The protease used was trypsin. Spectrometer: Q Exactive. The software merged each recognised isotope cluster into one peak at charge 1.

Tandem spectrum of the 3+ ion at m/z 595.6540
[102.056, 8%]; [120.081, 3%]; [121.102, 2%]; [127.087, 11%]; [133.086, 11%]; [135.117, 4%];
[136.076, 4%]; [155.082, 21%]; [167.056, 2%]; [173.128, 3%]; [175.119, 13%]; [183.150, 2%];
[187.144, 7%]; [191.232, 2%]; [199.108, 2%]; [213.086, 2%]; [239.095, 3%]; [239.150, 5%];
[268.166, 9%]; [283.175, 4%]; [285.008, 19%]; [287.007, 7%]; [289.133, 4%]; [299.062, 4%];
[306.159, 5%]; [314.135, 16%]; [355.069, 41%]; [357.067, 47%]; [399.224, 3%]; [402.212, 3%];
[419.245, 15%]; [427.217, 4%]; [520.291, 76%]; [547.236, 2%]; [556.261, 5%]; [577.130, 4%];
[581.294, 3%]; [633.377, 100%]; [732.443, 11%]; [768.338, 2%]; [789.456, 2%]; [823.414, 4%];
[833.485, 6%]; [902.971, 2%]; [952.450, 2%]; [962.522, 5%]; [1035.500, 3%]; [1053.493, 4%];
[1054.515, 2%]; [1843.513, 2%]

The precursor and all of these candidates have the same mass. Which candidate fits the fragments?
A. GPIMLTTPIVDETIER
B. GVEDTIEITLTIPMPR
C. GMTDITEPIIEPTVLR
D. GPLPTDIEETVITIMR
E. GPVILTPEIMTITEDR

Option D. The number of matched b and y ions is 3 for A, 1 for B, 1 for C, 14 for D and 2 for E.

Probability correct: 0.99
Identified fragments:
| m/z | ion |
|---|---|
| 102.056 | imm. E |
| 127.087 | a2 |
| 155.082 | b2 |
| 175.119 | y1 |
| 199.108 | internal-PT |
| 268.166 | b3 |
| 289.133 | y2-NH3 |
| 306.159 | y2 |
| 314.135 | internal-PTD |
| 402.212 | y3-NH3 |
| 419.245 | y3 |
| 427.217 | internal-LPTD |
| 520.291 | y4 |
| 556.261 | internal-PTDIE |
| 581.294 | b6 |
| 633.377 | y5 |
| 732.443 | y6 |
| 823.414 | b8 |
| 833.485 | y7 |
| 952.450 | b9 |
| 962.522 | y8 |
| 1035.500 | b10-H2O |
| 1053.493 | b10 |